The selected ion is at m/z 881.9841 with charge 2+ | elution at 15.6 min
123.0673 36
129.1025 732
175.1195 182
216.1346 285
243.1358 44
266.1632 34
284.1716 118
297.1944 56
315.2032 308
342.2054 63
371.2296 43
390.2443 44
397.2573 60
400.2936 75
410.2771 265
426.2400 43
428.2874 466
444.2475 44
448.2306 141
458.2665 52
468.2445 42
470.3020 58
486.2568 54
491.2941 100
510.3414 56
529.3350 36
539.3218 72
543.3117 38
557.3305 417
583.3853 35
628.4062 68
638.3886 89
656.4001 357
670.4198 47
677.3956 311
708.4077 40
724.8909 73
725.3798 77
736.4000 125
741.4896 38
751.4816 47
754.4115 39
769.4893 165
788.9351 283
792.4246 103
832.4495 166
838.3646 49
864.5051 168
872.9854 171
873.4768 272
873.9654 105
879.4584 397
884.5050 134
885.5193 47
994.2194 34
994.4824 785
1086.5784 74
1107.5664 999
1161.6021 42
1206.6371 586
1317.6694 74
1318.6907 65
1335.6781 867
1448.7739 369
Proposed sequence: VSKIEVIDSDSVTSKR
Match confidence: 99%
Next best: -
Calculated mass: 1761.9472 Da
Explained intensity: 79%
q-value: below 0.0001
Protein's organism: Methanococcus maripaludis
Measured neutral mass: 1761.954 Da
Residues the ladder does not order: S11-V12, S14-K15
Ion assignments:
123.0673 36 ?
129.1025 732 ?
175.1195 182 y1
216.1346 285 int SK
243.1358 44 int IE
266.1632 34 ?
284.1716 118 ?
297.1944 56 b3-H2O
315.2032 308 b3
342.2054 63 int IEV
371.2296 43 int KIE
390.2443 44 y3
397.2573 60 ?
400.2936 75 a4
410.2771 265 b4-H2O
426.2400 43 ?
428.2874 466 b4
444.2475 44 ?
448.2306 141 ?
458.2665 52 ?
468.2445 42 ?
470.3020 58 int KIEV
486.2568 54 ?
491.2941 100 y4
510.3414 56 ?
529.3350 36 a5
539.3218 72 b5-H2O
543.3117 38 ?
557.3305 417 b5
583.3853 35 ?
628.4062 68 a6
638.3886 89 b6-H2O
656.4001 357 b6
670.4198 47 ?
677.3956 311 y6
708.4077 40 ?
724.8909 73 y13^2+
725.3798 77 ?
736.4000 125 ?
741.4896 38 a7
751.4816 47 b7-H2O
754.4115 39 ?
769.4893 165 b7
788.9351 283 y14^2+
792.4246 103 y7
832.4495 166 y15^2+
838.3646 49 ?
864.5051 168 ?
872.9854 171 prec-H2O^2+
873.4768 272 prec-NH3^2+
873.9654 105 ?
879.4584 397 y8
884.5050 134 b8
885.5193 47 ?
994.2194 34 ?
994.4824 785 y9
1086.5784 74 b10
1107.5664 999 y10
1161.6021 42 ?
1206.6371 586 y11
1317.6694 74 y12-H2O
1318.6907 65 ?
1335.6781 867 y12
1448.7739 369 y13

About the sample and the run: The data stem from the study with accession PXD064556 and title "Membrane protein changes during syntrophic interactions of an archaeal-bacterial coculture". Species listed for the study: Nitratidesulfovibrio vulgaris str. Hildenborough and Methanococcus maripaludis S2. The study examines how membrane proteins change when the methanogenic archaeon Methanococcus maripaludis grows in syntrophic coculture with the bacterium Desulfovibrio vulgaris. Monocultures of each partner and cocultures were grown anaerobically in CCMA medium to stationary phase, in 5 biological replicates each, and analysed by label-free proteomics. Conditions of this sample: treatment: monoculture; material: whole cells; medium: CCMA medium, anaerobic, 37 °C; time: stationary phase. Proteolysis: trypsin. Which instrument and fragmentation? Orbitrap Exploris 480 and HCD.